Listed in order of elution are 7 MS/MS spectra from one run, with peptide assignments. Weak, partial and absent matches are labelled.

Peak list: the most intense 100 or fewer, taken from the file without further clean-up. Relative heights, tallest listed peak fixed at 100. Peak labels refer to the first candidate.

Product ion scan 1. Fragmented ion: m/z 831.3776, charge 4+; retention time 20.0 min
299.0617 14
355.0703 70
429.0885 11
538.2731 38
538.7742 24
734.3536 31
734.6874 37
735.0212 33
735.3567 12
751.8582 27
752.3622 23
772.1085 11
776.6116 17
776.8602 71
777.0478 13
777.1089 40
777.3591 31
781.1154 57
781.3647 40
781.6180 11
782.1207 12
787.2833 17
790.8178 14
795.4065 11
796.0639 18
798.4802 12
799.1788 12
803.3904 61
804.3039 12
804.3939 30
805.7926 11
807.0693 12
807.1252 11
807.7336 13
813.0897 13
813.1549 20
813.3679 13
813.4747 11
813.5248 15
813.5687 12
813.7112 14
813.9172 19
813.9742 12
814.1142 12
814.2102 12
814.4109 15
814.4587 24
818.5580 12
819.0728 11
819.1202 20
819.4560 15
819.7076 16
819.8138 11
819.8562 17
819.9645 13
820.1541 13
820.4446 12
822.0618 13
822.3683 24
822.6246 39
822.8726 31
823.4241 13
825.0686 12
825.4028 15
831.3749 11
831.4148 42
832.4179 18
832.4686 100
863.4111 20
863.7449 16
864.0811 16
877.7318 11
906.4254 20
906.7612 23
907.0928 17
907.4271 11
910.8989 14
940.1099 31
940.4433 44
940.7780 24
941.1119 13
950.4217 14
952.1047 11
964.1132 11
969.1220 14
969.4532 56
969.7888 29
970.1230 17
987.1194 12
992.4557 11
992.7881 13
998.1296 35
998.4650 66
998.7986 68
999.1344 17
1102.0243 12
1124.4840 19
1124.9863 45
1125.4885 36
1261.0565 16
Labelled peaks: 803.3904 y8, 538.2731 y11^2+, 751.8582 y16^2+, 734.3536 y24^3+, 777.0478 y25^3+, 796.0639 y26^3+, 825.0686 y27^3+, 863.4111 y28^3+, 906.4254 y29^3+, 940.1099 y30^3+, 969.1220 y31^3+, 998.1296 y32^3+, 910.8989 b19^2+, 1124.4840 b24^2+, 950.4217 b20-H2O^2+, 831.3749 prec^4+, 538.7742 y11^2+ isotope, 734.6874 y24^3+ isotope, 735.0212 y24^3+ 2nd isotope, 735.3567 y24^3+ 3rd isotope, 752.3622 y16^2+ isotope, 804.3939 y8 isotope, 825.4028 y27^3+ isotope, 863.7449 y28^3+ isotope, 864.0811 y28^3+ 2nd isotope, 906.7612 y29^3+ isotope, 907.0928 y29^3+ 2nd isotope, 907.4271 y29^3+ 3rd isotope, 940.4433 y30^3+ isotope, 940.7780 y30^3+ 2nd isotope, 941.1119 y30^3+ 3rd isotope, 998.4650 y32^3+ isotope, 998.7986 y32^3+ 2nd isotope, 999.1344 y32^3+ 3rd isotope, 1124.9863 b24^2+ isotope, 1125.4885 b24^2+ 2nd isotope
Putative peptide: SDQSSTEDSGKPTGGNSGKPTGGDSGKPTEAGSNK, probable
Protein match: Trans-Golgi network integral membrane protein 1 (Tgoln1, Q62313)
Residues: 126-160
Order not shown by the fragments: S1-Q3, P12-K19, P20-D24, S25-K27, P28-K35

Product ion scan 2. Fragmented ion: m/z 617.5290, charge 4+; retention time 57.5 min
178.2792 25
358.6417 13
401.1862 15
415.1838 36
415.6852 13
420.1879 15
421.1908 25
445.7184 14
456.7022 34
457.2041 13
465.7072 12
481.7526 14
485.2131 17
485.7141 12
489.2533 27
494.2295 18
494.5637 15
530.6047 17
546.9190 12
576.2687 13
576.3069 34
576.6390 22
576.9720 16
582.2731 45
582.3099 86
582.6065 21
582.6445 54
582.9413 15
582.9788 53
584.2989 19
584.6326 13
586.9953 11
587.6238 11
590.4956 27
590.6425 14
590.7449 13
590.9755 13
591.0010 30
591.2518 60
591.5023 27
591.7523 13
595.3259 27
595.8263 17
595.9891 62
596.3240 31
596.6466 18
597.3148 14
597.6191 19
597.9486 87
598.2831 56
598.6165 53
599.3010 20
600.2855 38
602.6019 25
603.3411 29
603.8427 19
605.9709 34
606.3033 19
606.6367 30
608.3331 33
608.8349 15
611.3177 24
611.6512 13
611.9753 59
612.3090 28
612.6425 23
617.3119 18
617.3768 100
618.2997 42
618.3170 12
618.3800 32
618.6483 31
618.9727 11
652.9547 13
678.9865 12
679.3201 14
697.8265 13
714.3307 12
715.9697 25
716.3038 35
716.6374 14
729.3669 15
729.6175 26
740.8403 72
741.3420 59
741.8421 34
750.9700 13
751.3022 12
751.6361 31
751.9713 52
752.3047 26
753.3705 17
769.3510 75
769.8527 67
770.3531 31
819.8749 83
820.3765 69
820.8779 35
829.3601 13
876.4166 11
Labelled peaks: 421.1908 y3, 769.3510 y14^2+, 819.8749 y15^2+, 769.8527 y14^2+ isotope, 770.3531 y14^2+ 2nd isotope, 820.3765 y15^2+ isotope, 820.8779 y15^2+ 2nd isotope
Putative peptide: QLPMETETMAPVNTPAM(ox)STDMR, unlikely; else QLPMETETM(ox)APVNTPAMSTDMR, unlikely

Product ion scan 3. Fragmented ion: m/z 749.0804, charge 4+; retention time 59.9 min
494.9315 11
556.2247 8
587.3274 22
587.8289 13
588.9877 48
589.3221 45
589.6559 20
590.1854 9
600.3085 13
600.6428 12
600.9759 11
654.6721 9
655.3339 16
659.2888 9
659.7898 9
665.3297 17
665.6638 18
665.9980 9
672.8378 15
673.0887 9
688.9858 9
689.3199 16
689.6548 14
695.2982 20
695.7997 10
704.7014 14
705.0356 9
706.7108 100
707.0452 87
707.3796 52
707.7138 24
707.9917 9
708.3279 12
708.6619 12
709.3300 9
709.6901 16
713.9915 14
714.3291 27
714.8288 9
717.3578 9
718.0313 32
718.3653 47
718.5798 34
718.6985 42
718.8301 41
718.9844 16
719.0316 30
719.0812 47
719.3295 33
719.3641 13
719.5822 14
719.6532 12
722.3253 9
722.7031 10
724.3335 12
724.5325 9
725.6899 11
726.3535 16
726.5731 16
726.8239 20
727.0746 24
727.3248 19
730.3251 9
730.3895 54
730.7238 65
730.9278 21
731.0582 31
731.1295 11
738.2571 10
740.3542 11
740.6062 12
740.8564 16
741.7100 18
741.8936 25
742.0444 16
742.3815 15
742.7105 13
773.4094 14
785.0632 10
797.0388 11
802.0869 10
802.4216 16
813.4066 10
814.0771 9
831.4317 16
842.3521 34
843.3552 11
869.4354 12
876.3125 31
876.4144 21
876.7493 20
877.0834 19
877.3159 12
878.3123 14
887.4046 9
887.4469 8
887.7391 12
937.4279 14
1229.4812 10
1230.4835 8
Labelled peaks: -
Putative peptide: no confident match

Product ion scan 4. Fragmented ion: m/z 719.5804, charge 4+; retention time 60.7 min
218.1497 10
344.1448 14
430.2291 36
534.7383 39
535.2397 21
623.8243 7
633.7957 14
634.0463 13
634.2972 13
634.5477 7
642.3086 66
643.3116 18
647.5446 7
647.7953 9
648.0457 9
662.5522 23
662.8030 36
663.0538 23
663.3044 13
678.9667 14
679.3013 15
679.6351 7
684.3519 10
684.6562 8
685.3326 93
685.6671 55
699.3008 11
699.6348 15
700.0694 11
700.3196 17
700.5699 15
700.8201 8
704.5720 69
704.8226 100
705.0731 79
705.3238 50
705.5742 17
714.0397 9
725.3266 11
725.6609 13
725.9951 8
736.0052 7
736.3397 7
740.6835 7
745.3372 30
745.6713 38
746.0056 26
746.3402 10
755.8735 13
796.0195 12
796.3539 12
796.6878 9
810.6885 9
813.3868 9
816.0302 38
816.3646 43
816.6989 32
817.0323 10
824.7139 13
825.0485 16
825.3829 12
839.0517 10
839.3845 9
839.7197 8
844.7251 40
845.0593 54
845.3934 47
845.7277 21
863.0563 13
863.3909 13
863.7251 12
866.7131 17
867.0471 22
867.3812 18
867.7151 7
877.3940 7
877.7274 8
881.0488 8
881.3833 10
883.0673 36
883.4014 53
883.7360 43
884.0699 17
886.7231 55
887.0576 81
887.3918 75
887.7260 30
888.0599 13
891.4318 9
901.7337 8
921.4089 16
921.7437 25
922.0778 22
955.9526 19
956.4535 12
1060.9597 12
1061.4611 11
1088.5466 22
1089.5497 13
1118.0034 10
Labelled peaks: -
Putative peptide: unassigned

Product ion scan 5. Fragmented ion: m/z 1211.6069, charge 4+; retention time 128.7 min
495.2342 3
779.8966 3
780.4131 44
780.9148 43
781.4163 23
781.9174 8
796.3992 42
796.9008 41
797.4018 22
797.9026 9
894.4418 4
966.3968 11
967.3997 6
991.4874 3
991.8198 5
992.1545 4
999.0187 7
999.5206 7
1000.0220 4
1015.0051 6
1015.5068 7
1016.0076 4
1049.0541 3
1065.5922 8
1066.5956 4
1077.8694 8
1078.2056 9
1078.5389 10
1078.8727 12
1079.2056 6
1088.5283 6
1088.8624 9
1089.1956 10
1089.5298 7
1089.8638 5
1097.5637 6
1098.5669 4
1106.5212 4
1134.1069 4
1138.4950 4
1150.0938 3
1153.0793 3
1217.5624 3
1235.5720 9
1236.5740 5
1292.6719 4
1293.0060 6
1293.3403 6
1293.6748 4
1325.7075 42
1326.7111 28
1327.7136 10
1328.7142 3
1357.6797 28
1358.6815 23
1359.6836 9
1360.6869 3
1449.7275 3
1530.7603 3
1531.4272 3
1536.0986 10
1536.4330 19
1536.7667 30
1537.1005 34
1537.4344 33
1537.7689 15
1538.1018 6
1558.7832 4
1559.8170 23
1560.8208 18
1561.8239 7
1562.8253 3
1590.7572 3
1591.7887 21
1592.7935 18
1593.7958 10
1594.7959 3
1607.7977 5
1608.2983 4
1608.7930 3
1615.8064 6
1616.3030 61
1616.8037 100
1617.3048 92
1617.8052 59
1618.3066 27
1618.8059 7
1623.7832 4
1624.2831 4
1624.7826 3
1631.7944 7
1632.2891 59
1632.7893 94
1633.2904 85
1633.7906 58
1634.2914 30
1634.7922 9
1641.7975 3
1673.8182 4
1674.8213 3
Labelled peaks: -
Putative peptide: no reliable match

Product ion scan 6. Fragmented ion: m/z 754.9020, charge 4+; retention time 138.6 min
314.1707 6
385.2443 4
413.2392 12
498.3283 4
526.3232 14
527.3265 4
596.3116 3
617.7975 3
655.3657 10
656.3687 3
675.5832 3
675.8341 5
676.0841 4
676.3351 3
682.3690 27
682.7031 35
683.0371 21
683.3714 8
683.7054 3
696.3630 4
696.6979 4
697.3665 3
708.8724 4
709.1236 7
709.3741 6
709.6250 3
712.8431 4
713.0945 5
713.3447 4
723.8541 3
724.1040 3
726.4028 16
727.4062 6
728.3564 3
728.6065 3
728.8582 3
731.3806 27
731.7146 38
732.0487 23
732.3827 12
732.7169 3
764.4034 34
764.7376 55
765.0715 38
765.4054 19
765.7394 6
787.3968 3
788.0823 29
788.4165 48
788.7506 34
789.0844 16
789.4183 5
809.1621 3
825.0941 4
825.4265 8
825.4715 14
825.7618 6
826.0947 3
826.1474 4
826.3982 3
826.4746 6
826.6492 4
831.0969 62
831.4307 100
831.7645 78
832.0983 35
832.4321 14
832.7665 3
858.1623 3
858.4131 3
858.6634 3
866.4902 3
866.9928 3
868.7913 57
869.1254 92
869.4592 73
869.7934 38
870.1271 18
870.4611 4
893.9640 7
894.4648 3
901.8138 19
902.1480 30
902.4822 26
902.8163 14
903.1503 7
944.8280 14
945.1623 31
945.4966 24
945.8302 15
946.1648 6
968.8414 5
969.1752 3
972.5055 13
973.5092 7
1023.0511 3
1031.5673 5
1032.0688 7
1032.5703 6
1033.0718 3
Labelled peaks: 1023.0511 y18^2+, 682.3690 y18^3+, 731.3806 y19^3+, 764.4034 y20^3+, 788.0823 y21^3+, 831.0969 y22^3+, 868.7913 y23^3+, 901.8138 y24^3+, 944.8280 y25^3+, 708.8724 y25^4+, 314.1707 b3, 413.2392 b4, 526.3232 b5, 655.3657 b6, 726.4028 b7, 825.4715 b8, 972.5055 b9, 385.2443 a4, 498.3283 a5, 527.3265 b5 isotope, 656.3687 b6 isotope, 682.7031 y18^3+ isotope, 683.0371 y18^3+ 2nd isotope, 683.3714 y18^3+ 3rd isotope, 709.1236 y25^4+ isotope, 709.3741 y25^4+ 2nd isotope, 709.6250 y25^4+ 3rd isotope, 727.4062 b7 isotope, 731.7146 y19^3+ isotope, 732.0487 y19^3+ 2nd isotope, 732.3827 y19^3+ 3rd isotope, 764.7376 y20^3+ isotope, 765.0715 y20^3+ 2nd isotope, 765.4054 y20^3+ 3rd isotope, 788.4165 y21^3+ isotope, 788.7506 y21^3+ 2nd isotope, 789.0844 y21^3+ 3rd isotope, 831.4307 y22^3+ isotope, 831.7645 y22^3+ 2nd isotope, 832.0983 y22^3+ 3rd isotope, 869.1254 y23^3+ isotope, 869.4592 y23^3+ 2nd isotope, 869.7934 y23^3+ 3rd isotope, 902.1480 y24^3+ isotope, 902.4822 y24^3+ 2nd isotope, 902.8163 y24^3+ 3rd isotope, 945.1623 y25^3+ isotope, 945.4966 y25^3+ 2nd isotope, 945.8302 y25^3+ 3rd isotope, 973.5092 b9 isotope
Putative peptide: LAEVLEAVM(ox)PHLDQTPSPLVSSVFHRK, probable
Protein match: Ubiquitin conjugation factor E4 A (Ube4a, E9Q735)
Residues: 680-706
Order not shown by the fragments: L1-A2, P10-K27

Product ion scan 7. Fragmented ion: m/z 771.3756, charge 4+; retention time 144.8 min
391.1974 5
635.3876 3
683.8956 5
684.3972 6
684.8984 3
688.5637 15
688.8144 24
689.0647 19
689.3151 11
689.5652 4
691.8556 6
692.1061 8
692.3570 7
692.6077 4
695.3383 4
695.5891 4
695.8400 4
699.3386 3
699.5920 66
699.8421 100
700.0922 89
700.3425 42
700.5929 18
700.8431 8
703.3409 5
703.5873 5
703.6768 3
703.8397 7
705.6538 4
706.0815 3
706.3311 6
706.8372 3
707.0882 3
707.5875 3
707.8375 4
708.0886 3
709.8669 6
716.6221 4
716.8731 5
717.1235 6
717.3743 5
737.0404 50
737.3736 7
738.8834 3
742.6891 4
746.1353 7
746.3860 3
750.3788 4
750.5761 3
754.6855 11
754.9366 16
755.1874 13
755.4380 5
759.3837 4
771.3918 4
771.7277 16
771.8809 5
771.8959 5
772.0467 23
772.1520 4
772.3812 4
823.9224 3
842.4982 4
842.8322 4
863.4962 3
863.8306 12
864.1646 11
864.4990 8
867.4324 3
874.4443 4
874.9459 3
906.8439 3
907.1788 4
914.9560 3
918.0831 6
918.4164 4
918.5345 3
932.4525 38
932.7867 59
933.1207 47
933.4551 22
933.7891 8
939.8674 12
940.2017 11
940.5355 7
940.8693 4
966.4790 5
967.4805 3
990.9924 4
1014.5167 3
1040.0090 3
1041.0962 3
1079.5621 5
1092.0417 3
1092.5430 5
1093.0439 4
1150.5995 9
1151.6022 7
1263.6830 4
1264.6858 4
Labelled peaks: -
Putative peptide: not identified

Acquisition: The sample was sourced from Mus musculus. The sample was digested using trypsin. Setup: LTQ Orbitrap, CID.